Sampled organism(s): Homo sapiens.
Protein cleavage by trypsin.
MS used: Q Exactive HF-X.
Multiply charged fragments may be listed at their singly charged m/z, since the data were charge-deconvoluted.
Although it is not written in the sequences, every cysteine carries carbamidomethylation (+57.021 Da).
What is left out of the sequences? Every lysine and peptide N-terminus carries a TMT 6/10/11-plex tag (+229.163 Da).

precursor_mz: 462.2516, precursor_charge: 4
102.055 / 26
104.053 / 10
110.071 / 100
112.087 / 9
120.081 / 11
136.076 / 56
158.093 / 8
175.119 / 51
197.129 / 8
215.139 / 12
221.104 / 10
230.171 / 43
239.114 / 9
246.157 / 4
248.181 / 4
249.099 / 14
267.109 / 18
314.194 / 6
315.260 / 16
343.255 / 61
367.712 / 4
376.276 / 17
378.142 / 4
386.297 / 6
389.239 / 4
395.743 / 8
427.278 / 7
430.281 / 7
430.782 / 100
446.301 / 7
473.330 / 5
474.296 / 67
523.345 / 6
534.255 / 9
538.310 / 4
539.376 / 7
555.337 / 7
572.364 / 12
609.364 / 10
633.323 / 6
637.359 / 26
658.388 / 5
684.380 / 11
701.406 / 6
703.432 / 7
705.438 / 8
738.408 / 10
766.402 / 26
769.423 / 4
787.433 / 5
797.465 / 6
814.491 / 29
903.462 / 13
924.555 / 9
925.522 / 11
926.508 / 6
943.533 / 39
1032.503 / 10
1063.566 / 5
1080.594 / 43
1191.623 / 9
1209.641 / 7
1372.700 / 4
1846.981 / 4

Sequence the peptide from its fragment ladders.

The precursor ion at m/z 462.2516 carries charge 4+, so its neutral mass is 1844.977 Da.

y series (read from the C-terminus; start 19.018, water plus a proton):
y1 175.119: +156.101 = R
y 572.364: +397.245 = residues left unassigned
y 701.406: +129.042 = E
y 814.491: +113.085 = L/I
y 943.533: +129.042 = E
y 1080.594: +137.061 = H
y 1209.641: +129.047 = E
y 1372.700: +163.059 = Y
Last y -> MH+ (whole peptide): 473.28 = possibly F + P, or L/I + M, after taking off the terminal +229.16

b ions: N-terminus first, starting mass one proton (1.007):
b1 343.255: +342.248 = L/I with the terminal +229.16
b2 474.296: +131.041 = M
b3 637.359: +163.063 = Y
b4 766.402: +129.043 = E
b5 903.462: +137.060 = H
b6 1032.503: +129.041 = E

These singly charged ions give only part of the sequence: LMYEHELE<gap 397.245>R. L is written for L/I.

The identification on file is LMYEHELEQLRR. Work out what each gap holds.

397.245 = QLR (calculated 397.244)
The peptide's calculated mass is 1844.977 Da.

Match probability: 0.99
Fragment matches: 175.119 -> y1, 572.364 -> y4, 701.406 -> y5, 814.491 -> y6, 943.533 -> y7, 1080.594 -> y8, 1209.641 -> y9, 1372.700 -> y10, 343.255 -> b1, 474.296 -> b2, 637.359 -> b3, 766.402 -> b4, 903.462 -> b5, 1032.503 -> b6, 158.093 -> y1-NH3, 314.194 -> y2-NH3, 427.278 -> y3-NH3, 555.337 -> y4-NH3, 684.380 -> y5-NH3, 797.465 -> y6-NH3, 925.522 -> y7-H2O, 926.508 -> y7-NH3, 1063.566 -> y8-NH3, 1191.623 -> y9-H2O, 315.260 -> a1, 446.301 -> a2, 609.364 -> a3, 738.408 -> a4, 239.114 -> internal-EH-CO, 249.099 -> internal-EH-H2O, 267.109 -> internal-EH, 102.055 -> imm(E), 104.053 -> imm(M), 110.071 -> imm(H), 112.087 -> imm(R-NH3), 136.076 -> imm(Y), 230.171 -> intact tag